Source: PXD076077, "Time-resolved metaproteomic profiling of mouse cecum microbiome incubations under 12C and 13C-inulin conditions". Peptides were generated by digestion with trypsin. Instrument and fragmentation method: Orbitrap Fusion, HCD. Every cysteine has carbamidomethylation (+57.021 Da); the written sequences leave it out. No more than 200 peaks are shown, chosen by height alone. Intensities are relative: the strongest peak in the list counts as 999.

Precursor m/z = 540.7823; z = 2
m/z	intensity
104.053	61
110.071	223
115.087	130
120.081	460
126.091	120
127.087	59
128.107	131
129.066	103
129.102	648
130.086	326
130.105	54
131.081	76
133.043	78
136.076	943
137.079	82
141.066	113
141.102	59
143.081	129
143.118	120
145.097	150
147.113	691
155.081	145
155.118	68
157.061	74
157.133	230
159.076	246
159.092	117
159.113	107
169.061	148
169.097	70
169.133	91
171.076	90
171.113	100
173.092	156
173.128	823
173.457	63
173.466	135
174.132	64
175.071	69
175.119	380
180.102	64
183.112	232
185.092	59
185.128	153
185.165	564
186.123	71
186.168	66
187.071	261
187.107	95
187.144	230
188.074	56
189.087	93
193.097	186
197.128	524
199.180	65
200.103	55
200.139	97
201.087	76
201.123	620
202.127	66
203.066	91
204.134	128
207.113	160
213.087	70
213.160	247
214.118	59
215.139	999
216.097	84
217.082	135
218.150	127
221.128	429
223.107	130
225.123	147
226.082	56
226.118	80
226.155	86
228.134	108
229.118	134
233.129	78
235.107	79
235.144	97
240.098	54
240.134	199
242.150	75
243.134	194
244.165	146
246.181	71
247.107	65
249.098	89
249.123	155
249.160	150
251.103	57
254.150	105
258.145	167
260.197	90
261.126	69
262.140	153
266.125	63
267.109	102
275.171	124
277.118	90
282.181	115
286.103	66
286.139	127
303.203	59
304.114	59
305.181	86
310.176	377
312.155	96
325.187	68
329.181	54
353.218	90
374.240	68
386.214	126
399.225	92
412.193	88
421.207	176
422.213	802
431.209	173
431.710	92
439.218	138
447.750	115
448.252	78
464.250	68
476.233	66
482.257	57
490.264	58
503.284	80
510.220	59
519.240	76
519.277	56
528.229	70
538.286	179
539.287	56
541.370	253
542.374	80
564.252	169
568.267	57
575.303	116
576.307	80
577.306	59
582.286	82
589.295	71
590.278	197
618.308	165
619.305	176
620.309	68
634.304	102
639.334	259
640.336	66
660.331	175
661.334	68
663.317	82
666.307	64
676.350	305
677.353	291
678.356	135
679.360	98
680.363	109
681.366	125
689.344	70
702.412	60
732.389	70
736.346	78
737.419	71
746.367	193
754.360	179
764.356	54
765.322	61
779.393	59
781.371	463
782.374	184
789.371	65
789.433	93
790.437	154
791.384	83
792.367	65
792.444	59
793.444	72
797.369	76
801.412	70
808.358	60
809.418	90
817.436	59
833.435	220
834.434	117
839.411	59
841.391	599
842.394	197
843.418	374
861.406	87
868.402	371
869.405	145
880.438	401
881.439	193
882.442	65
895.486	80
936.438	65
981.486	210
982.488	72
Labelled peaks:
- 147.113: y1 +K
- 275.171: y2 +Q
- 374.240: y3 +V
- 503.284: y4 +E
- 618.308: y5 +D
- 781.371: y6 +Y
- 880.438: y7 +V
- 981.486: y8 +T
- 201.123: b2 +VT
- 129.102: y1-18
- 130.086: y1-17
- 258.145: y2-17
- 183.112: b2-18
- 282.181: b3-18
- 173.128: a2
- 136.076: imm. Y
- 130.105: y1-18 isotope
- 137.079: imm. Y isotope
- 174.132: a2 isotope
- 202.127: b2 isotope
- 782.374: y6 isotope
- 881.439: y7 isotope
- 882.442: y7 2nd isotope
- 982.488: y8 isotope
Proposed sequence: VTVYDEVQK (99%)
Monoisotopic mass: 1079.5499 Da; Precursor error: +0.1 ppm; Share of listed intensity explained: 22%; Cleavages seen: 8 of 8